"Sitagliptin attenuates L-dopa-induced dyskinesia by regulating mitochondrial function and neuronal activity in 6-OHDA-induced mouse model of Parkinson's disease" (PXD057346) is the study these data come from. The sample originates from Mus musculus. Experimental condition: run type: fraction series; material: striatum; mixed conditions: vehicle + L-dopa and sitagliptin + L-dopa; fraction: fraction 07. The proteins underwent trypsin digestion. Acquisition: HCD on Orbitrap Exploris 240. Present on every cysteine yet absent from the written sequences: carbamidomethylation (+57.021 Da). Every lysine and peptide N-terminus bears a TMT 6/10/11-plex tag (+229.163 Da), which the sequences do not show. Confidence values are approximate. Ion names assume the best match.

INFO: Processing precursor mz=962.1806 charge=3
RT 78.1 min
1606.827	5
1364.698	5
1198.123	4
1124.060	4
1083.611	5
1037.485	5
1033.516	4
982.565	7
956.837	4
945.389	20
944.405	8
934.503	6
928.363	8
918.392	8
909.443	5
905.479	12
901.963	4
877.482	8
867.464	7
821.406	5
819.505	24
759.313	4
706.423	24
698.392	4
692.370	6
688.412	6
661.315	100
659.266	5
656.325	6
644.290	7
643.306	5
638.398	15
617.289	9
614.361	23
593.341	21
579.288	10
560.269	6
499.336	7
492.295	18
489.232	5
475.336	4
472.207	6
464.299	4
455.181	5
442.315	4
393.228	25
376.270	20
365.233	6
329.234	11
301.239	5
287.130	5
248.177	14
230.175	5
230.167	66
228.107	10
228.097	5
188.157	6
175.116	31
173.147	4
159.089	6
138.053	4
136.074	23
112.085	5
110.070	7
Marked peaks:
376.270,y(1)+
475.336,y(2)+
638.398,y(3)+
867.464,y(5)+
698.392,y(8)++
1033.516,y(13)++
393.228,b(1)+
492.295,b(2)+
593.341,b(3)+
706.423,b(4)+
819.505,b(5)+
982.565,b(6)+
1083.611,b(7)+
688.412,b(4)-H2O+
365.233,a(1)+
464.299,a(2)+
136.074,imm(Y)
230.167,intact tag
Shortlist:
- YVTLIYTNYENGKNDYVK (confidence 99%)
Molecular formula: C125[13C]12H209N26[15N]3O38 | Calculated monoisotopic mass: 2883.5627 Da | From protein: Glutathione S-transferase P 1 (Gstp1, P19157) | Protein positions: 104-121 | Taxon: Mus musculus | Precursor neutral mass: 2883.520 Da
Further peaks fit a co-eluting peptide: YADIESPSYM(ox)APYDNYVPSAPER, charge 3, m/z 960.77; its peaks: y(1)+ 175.116, b(3)+ 579.288, y(6)+ 656.325, b(4)+ 692.370, b(5)+ 821.406